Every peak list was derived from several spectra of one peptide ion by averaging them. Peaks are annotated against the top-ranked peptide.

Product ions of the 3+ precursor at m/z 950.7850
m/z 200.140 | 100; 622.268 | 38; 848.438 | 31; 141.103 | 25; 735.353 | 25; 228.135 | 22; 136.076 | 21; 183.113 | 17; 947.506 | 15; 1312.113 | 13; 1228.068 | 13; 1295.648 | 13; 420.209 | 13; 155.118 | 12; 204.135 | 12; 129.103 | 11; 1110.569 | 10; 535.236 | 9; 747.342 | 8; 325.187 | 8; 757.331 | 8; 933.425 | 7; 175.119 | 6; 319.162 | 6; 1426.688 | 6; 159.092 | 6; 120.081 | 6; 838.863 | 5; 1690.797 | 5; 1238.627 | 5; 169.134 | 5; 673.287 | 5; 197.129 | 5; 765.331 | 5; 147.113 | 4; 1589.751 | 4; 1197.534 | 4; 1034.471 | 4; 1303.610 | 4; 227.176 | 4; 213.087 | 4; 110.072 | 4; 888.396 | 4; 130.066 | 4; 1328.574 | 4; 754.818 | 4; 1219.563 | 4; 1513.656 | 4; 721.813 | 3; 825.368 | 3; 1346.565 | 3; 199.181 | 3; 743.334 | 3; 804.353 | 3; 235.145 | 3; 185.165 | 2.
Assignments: 147.113 y1 +K; 204.135 y2 +G; 319.162 y3 +D; 420.209 y4 +T; 535.236 y5 +D; 622.268 y6 +S; 735.353 y7 +I; 848.438 y8 +L; 947.506 y9 +V; 1110.569 y10 +Y; 1238.627 y12 +GA; 1295.648 y13 +G; 1426.688 y14 +M; 1589.751 y15 +Y; 1690.797 y16 +T; 1228.068 y23++; 1312.113 y25++ +PA; 228.135 b2 +NL; 325.187 b3 +P; 129.103 y1-H2O; 1219.563 y23-NH3++; 1303.610 y25-NH3++; 200.140 a2; 199.181 int. LI-CO; 213.087 int. PD; 227.176 int. LI; 110.072 imm(H); 136.076 imm(Y); 159.092 imm(W)
ID: NLPAPDAGTHWTYMGGAYVLISDTDGK
P(correct): 0.99
Elemental formula: C127H188N32O41S
Calculated monoisotopic mass: 2849.3330 Da
Cleavages seen: 18 of 26
Species: Escherichia coli
Order not shown by the fragments: N1-L2, P5-W11, G16-A17

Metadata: This one is from Escherichia coli. Note that fragmentation was by HCD.